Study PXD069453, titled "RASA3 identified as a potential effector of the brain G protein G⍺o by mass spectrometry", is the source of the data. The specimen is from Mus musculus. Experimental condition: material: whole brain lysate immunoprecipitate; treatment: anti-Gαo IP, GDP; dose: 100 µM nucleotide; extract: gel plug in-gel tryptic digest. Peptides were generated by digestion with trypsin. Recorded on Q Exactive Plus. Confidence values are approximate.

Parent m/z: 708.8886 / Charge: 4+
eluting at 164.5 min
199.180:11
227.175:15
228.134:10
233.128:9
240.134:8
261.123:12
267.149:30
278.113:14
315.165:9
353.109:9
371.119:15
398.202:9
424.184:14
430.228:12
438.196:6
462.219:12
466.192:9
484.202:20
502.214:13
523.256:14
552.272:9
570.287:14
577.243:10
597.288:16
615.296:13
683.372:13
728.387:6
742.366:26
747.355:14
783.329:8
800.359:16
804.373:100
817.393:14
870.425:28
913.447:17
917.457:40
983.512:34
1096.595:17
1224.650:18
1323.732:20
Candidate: EDGSIIIVPATQTAIVQLLQGEHMLR
Probability: 0.90
Elemental formula: C124H210N34O39S
Precursor error: +1.3 ppm
Bond coverage: 9 of 25
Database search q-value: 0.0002
Protein match: WD repeat-containing protein 7 (Wdr7, Q920I9)
Location: 426-451
Neutral mass: 2831.525 Da
Peak identities: 742.366: y6 | 870.425: y7 | 983.512: y8 | 1323.732: y11 | 502.214: b5 | 615.296: b6 | 728.387: b7 | 1096.595: b11 | 1224.650: b12 | 371.119: b4-H2O | 484.202: b5-H2O | 597.288: b6-H2O | 398.202: PATQ internal | 570.287: PATQTA internal